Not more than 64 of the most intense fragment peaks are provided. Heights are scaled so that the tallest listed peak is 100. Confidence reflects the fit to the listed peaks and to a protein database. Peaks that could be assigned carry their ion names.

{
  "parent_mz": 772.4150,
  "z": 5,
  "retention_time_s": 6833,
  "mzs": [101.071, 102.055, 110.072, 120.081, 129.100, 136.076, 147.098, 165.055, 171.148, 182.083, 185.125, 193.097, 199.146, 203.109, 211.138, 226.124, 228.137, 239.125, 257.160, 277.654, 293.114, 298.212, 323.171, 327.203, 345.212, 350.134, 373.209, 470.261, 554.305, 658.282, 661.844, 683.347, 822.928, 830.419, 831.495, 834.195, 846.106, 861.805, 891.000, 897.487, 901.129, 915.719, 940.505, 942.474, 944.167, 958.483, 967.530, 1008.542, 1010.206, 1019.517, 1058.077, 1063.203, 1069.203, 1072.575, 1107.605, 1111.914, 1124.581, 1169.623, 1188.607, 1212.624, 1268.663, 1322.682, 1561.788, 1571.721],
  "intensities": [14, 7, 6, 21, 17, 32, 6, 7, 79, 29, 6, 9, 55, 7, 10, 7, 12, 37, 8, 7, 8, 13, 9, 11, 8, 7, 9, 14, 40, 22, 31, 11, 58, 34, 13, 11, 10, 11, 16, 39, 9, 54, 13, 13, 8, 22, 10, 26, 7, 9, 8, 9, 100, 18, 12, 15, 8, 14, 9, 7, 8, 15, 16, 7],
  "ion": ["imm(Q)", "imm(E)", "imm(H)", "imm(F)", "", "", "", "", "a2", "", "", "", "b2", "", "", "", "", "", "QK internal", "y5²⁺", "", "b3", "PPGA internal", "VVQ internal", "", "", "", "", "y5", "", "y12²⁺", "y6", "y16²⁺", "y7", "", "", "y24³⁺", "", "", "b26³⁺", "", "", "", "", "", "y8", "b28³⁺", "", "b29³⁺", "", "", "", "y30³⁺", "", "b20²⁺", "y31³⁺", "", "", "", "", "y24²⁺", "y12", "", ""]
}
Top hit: VVVVQKPQEDTVLGSMRPLHPPGAPGPLQFEPQGPR
Estimated confidence: 90%
Next best: none in contention
Chemical formula: C173H277N49O49S | Theoretical neutral mass: 3857.0410 Da | Intensity explained: 55% | Bond coverage: 12 of 35 | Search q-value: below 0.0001 | Taxon: Gallus gallus | Observed mass: 3857.039 Da

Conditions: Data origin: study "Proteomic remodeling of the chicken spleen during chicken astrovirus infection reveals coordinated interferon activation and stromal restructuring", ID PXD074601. The origin of the sample is Gallus gallus. Conditions of this sample: strain: specific-pathogen-free White Leghorn; material: spleen; time: 4 days post-infection. The peptides result from digestion with trypsin. Mass spectrometer used: Q Exactive.